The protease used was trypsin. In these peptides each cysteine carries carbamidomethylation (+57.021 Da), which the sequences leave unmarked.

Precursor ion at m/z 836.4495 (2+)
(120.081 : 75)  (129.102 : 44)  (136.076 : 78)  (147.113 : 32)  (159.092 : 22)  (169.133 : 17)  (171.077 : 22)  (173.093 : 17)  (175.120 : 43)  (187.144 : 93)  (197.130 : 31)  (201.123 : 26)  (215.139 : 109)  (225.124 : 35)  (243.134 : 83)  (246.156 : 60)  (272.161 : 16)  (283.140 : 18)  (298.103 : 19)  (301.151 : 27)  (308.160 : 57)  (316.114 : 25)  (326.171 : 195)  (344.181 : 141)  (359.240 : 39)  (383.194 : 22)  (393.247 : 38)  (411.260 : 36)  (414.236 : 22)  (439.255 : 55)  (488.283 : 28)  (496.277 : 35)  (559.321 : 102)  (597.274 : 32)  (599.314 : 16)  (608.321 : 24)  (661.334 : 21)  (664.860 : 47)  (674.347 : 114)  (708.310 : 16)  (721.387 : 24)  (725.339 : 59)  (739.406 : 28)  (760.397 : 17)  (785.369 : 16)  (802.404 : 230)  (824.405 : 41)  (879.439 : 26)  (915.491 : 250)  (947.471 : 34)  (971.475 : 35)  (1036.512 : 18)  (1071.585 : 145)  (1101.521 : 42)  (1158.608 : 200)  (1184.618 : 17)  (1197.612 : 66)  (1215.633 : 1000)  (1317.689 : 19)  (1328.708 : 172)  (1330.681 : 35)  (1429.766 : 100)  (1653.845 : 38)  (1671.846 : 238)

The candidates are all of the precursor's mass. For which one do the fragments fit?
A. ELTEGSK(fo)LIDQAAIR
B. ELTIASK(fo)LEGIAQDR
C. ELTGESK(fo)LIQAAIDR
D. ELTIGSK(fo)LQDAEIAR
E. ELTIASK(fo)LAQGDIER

Option D, ELTIGSK(fo)LQDAEIAR. Matching the b and y ions to the spectrum gives 7 for A, 8 for B, 6 for C, 18 for D and 8 for E.

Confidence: 0.90
Explained peaks: 1215.633 [y11] | 915.491 [y8] | 802.404 [y7] | 1158.608 [y10] | 326.171 [b3-H2O] | 1328.708 [y12] | 1071.585 [y9] | 344.181 [b3] | 674.347 [y6] | 215.139 [a2] | 559.321 [y5] | 1429.766 [y13] | 243.134 [b2] | 246.156 [y2] | 439.255 [b4-H2O] | 664.860 [y12++] | 175.120 [y1] | 359.240 [y3] | 225.124 [b2-H2O] | 496.277 [b5-H2O] | 739.406 [b7-H2O] | 488.283 [y4] | 301.151 [internal-GSK(fo)] | 316.114 [internal-DAE] | 608.321 [y11++] | 414.236 [internal-IGSK(fo)] | 298.103 [internal-DAE-H2O] | 283.140 [internal-GSK(fo)-H2O] | 1184.618 [b11] | 599.314 [y11-H2O++] | 272.161 [internal-TIG]